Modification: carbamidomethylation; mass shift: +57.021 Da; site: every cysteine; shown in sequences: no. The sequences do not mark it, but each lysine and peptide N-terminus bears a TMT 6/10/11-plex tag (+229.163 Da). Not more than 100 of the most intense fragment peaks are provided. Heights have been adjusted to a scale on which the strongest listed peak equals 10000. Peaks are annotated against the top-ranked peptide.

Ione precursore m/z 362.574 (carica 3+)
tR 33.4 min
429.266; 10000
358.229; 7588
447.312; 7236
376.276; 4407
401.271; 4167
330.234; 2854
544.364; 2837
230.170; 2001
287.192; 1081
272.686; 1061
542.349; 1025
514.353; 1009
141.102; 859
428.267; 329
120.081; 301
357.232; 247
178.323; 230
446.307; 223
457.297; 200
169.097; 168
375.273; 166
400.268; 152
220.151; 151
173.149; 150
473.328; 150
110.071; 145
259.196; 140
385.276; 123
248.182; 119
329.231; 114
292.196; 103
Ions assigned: y(1) (376.28), y(2) (447.31), y(3) (544.36), y(3)++ (272.69), y(4)++ (329.23), y(6)++ (400.27), b(1) (287.19), b(2) (358.23), b(3) (429.27), b(4) (542.35), a(1) (259.20), a(2) (330.23), a(3) (401.27), a(4) (514.35), internal-PA-CO (141.10), internal-PA (169.10), intact tag (230.17)
Potential peptides:
#1 GAAIPAK (99%)
Modifications: only the fixed ones; Monoisotopic mass: 1084.7010 Da; Bond coverage: 6 of 6; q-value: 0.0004; Protein's organism: Homo sapiens

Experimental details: Material from Homo sapiens was analysed. Experimental condition: material: cultured cells. The enzyme used for digestion was trypsin. Fragmentation by HCD; spectra measured on Orbitrap Fusion Lumos.